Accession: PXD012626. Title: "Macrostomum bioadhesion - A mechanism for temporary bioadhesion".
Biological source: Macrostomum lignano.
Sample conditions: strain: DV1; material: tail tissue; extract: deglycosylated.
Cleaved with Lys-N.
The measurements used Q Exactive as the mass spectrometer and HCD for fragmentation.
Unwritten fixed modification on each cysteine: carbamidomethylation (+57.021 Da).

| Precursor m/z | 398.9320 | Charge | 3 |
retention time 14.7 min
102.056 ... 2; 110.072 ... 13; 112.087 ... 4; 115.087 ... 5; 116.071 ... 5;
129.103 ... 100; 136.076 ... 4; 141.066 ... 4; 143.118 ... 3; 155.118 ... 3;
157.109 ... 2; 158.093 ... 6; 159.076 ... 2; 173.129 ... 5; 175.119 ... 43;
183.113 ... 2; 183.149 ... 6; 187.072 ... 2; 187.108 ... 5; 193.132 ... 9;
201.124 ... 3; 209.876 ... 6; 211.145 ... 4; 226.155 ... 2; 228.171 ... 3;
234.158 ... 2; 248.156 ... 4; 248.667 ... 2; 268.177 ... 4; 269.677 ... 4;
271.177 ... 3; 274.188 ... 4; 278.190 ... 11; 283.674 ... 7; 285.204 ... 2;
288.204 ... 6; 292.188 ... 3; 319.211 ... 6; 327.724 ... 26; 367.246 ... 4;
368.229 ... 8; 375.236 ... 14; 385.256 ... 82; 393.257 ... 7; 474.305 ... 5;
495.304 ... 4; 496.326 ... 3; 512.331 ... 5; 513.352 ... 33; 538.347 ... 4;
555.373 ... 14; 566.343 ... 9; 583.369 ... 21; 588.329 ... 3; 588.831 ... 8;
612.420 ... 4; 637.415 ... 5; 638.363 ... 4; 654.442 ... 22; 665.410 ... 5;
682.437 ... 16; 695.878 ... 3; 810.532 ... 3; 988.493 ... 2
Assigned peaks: {"y1 +R": 175.119, "y2 +L": 288.204, "y3 +P": 385.256, "y3^2": 193.132, "y4 +K": 513.352, "y5 +V": 612.420, "b2 +KR": 285.204, "b4 +IN": 512.331, "b5 +A": 583.369, "b5^2": 292.188, "b6 +V": 682.437, "b7 +K": 810.532, "y1-H2O": 157.109, "y1-NH3": 158.093, "y2-NH3": 271.177, "y3-H2O": 367.246, "y3-NH3": 368.229, "y4-NH3": 496.326, "y4-NH3^2": 248.667, "b2-NH3": 268.177, "b4-NH3": 495.304, "b4-NH3^2": 248.156, "b5-NH3": 566.343, "b5-NH3^2": 283.674, "b6-NH3": 665.410, "a5": 555.373, "a6": 654.442, "precursor-NH3^3": 393.257, "int PL-CO": 183.149, "int PL": 211.145, "int KP": 226.155, "int VK": 228.171, "imm(R-NH3)": 112.087}
Best candidate: KRINAVKPLR, 0.99
Precursor error: +1.8 ppm
Explained intensity: 57%
Bond coverage: 7 of 9
Organism: Macrostomum lignano
Neutral mass: 1193.774 Da